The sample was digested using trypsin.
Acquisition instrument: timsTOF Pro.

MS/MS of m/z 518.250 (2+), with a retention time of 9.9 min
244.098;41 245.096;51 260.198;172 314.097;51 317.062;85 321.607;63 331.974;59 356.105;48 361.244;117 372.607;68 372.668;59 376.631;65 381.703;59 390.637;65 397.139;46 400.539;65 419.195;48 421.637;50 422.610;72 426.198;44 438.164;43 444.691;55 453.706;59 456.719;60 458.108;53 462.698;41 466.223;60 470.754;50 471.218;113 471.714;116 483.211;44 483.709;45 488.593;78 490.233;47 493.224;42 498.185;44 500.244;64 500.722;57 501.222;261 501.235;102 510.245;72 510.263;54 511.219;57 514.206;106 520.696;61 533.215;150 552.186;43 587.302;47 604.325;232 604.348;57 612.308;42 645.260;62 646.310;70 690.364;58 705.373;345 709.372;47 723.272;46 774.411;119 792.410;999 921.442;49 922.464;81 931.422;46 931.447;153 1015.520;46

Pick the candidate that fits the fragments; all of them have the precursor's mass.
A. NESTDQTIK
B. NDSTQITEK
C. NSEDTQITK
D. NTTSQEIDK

Answer: A

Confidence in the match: firm, 99%
Annotation:
m/z 260.20: y2
m/z 361.24: y3
m/z 604.33: y5
m/z 705.37: y6
m/z 792.41: y7
m/z 921.44: y8
m/z 587.30: y5-17
m/z 774.41: y7-18
m/z 314.10: b3-17